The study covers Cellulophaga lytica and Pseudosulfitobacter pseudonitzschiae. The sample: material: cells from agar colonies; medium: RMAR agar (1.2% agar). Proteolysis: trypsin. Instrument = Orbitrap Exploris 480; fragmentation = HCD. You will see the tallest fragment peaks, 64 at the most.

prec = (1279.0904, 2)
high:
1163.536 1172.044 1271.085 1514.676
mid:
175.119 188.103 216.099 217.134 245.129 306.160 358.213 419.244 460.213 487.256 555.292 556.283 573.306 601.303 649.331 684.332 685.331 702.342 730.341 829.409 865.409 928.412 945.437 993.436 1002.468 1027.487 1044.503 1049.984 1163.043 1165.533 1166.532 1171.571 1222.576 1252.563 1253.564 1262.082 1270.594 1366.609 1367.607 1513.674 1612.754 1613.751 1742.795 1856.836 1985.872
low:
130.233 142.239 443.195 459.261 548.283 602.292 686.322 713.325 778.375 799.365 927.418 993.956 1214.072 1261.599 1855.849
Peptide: NTPFLENEVFNSYHSETELMR (prob. 99%)
Chemical formula: C112H165N29O38S | Precursor mass error: +2.8 ppm | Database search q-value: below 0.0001 | Protein's organism: Cellulophaga lytica
Fragment matches: 175.119 is y1, 188.103 is a2, 216.099 is b2, 306.160 is y2, 358.213 is int. PFL, 419.244 is y3, 443.195 is b4-NH3, 459.261 is int. TPFL, 460.213 is b4, 487.256 is int. PFLE, 548.283 is y4, 555.292 is b5-H2O, 556.283 is b5-NH3, 573.306 is b5, 601.303 is int. PFLEN, 649.331 is y5, 684.332 is b6-H2O, 685.331 is b6-NH3, 702.342 is b6, 730.341 is int. PFLENE, 778.375 is y6, 799.365 is b7-NH3, 865.409 is y7, 927.418 is b8-H2O, 928.412 is y15++, 945.437 is b8, 1002.468 is y8, 1027.487 is b9-NH3, 1044.503 is b9, 1163.043 is y19-NH3++, 1163.536 is y19-NH3++ iso1, 1165.533 is y9, 1166.532 is y9 iso1, 1252.563 is y10, 1253.564 is y10 iso1, 1270.594 is prec-NH3++, 1271.085 is prec-NH3++ iso1, 1366.609 is y11, 1367.607 is y11 iso1, 1513.674 is y12, 1514.676 is y12 iso1, 1612.754 is y13, 1855.849 is y15